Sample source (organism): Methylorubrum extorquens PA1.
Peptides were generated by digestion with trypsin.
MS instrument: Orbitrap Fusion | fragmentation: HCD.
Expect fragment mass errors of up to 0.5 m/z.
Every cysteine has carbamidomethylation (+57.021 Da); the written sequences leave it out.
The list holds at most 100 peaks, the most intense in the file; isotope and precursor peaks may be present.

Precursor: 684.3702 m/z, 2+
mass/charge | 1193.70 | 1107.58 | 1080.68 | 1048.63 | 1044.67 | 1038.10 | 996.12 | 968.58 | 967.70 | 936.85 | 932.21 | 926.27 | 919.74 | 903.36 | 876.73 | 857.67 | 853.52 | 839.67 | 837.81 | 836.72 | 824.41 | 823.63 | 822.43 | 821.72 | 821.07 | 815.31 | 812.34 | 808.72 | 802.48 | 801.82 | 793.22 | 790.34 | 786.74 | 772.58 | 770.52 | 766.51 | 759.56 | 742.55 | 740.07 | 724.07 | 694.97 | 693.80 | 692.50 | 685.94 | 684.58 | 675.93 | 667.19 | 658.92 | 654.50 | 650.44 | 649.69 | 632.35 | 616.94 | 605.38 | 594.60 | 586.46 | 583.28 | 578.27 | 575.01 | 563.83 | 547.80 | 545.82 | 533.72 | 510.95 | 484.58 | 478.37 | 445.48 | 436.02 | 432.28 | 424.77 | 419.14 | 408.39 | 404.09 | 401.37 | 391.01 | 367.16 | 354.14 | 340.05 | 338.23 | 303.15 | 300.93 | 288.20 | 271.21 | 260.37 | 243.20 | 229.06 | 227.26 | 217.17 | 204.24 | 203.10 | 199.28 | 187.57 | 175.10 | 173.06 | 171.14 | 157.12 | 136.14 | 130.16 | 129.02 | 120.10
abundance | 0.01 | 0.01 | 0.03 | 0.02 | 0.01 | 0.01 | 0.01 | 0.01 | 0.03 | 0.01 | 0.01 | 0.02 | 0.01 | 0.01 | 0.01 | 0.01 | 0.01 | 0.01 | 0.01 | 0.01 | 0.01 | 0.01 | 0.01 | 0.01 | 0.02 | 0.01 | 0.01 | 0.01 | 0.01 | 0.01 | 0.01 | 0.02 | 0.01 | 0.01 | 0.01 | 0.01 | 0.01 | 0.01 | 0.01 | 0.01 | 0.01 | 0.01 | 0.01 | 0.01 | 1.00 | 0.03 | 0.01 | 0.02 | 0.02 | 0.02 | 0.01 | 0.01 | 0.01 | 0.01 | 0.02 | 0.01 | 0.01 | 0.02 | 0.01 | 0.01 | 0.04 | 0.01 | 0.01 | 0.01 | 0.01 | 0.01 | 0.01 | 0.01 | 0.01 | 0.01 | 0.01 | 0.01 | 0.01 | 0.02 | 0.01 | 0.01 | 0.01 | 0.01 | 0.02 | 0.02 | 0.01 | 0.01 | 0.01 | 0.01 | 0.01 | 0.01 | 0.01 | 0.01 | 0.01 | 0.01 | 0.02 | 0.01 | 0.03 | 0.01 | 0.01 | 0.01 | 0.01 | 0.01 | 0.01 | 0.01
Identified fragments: immonium F = 120.10; y1-H2O = 157.12; y1 = 175.10; y2-NH3 = 271.21; y2 = 288.20; b2-NH3 = 303.15; y3 = 401.37; b3-NH3 = 432.28; b4 = 578.27; y6 = 790.34; y7 = 919.74; b7 = 967.70; b7 isotope = 968.58; y8 = 1048.63; b8 = 1080.68; b9 = 1193.70
First choice: YREEFLELIR, confident, 98%
Modifications: none; Molecular formula: C63H98N16O18; Mass error: +1.0 ppm; Share of listed intensity explained: 13%; Cleavages seen: 6 of 9; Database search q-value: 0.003; Protein match: Adenosine kinase (BK022_13395, A0A1S1P509); Measured neutral mass: 1366.726 Da; Residues whose order the peaks leave open: Y1-R2, F5-E7